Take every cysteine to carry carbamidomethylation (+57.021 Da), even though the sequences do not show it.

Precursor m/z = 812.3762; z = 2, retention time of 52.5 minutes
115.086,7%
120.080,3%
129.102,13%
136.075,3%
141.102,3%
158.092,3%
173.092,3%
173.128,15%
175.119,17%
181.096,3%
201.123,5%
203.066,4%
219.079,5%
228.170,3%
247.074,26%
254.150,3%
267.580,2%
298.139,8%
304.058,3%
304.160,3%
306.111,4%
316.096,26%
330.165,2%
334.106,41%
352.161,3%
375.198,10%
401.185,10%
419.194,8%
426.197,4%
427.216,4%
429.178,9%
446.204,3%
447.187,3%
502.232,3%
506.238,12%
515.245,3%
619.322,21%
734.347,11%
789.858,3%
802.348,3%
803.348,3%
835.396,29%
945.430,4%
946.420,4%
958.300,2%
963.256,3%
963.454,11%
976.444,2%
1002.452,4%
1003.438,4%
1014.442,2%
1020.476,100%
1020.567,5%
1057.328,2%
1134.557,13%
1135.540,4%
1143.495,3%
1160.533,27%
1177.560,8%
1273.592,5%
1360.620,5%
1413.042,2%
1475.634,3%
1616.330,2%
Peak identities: 158.09 is y1-NH3; 173.13 is internal SL-CO; 175.12 is y1; 201.12 is internal SL; 203.07 is internal DS; 219.08 is a2; 247.07 is b2; 304.16 is y2; 306.11 is a3; 316.10 is b3-H2O; 330.17 is internal TDL; 334.11 is b3; 375.20 is y3; 419.19 is a4; 429.18 is b4-H2O; 447.19 is b4; 502.23 is y9-NH3++; 506.24 is y4; 619.32 is y5; 734.35 is y6; 835.40 is y7; 946.42 is y8-NH3; 963.45 is y8; 1020.48 is y9; 1160.53 is y10-NH3; 1177.56 is y10
Proposed sequence: MDSLR(+0.98)GQTDLMAER
Conf.: 0.99
Precursor error: -0.9 ppm
Matched intensity: 72%
Protein match: Synaptic vesicle glycoprotein 2B (SV2B, Q7L1I2)
Residues: 71-84
Stretches of unproven order: M1-D2

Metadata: This one is from Homo sapiens. Sample details: clinical group: histologically normal; time: adult; material: retina; extract: basic reversed-phase peptide fractionation; method: basic reversed-phase fractionation, LTQ Orbitrap Elite; fraction: 01. Digestion protease: trypsin. Tandem mass spectra were obtained by HCD.